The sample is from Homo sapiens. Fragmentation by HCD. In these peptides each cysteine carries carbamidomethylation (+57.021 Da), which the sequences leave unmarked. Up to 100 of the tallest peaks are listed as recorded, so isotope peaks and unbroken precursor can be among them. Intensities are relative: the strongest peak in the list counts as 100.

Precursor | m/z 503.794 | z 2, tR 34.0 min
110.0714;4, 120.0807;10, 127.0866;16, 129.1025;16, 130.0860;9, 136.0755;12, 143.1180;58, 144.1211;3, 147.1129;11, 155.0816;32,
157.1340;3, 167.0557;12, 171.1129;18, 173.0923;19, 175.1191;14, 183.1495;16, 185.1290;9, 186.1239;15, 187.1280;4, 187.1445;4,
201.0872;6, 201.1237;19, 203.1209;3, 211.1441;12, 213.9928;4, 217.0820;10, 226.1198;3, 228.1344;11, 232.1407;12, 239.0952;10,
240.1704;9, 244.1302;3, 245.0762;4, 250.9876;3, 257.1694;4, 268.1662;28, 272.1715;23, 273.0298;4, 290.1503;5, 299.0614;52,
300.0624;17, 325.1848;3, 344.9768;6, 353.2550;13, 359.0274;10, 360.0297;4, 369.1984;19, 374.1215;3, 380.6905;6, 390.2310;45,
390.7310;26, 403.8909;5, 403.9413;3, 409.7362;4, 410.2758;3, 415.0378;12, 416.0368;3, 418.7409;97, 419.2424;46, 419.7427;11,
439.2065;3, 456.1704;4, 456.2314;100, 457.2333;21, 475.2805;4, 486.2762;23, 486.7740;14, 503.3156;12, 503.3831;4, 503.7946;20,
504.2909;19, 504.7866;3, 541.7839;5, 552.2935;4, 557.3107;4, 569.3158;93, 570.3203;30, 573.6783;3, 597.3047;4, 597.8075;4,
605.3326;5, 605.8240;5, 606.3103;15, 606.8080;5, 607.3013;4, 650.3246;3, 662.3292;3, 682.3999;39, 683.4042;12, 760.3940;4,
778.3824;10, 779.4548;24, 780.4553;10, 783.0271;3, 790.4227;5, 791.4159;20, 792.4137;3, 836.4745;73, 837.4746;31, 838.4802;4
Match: GIGPLISHGR - 99%
Theoretical neutral mass: 1005.5720 Da
Share of listed intensity explained: 64%
Bond coverage: 9 of 9
Protein: Aromatase (CYP19A1, P11511)
Organism: Homo sapiens
Assigned peaks:
175.1191	y1 +R
232.1407	y2 +G
369.1984	y3 +H
456.2314	y4 +S
569.3158	y5 +I
682.3999	y6 +L
779.4548	y7 +P
390.2310	y7 2+
836.4745	y8 +G
418.7409	y8 2+
475.2805	y9 2+ +I
171.1129	b2 +GI
228.1344	b3 +G
325.1848	b4 +P
439.2065	y4-NH3
552.2935	y5-NH3
409.7362	y8-H2O 2+
143.1180	a2
503.7946	precursor 2+
127.0866	internal GP-CO
155.0816	internal GP
183.1495	internal PL-CO
201.1237	internal IS
211.1441	internal PL
268.1662	internal IGP
110.0714	Imm-H
144.1211	a2 isotope
390.7310	y7 2+ isotope
419.2424	y8 2+ isotope
419.7427	y8 2+ 2nd isotope
457.2333	y4 isotope
570.3203	y5 isotope
683.4042	y6 isotope
780.4553	y7 isotope
837.4746	y8 isotope
838.4802	y8 2nd isotope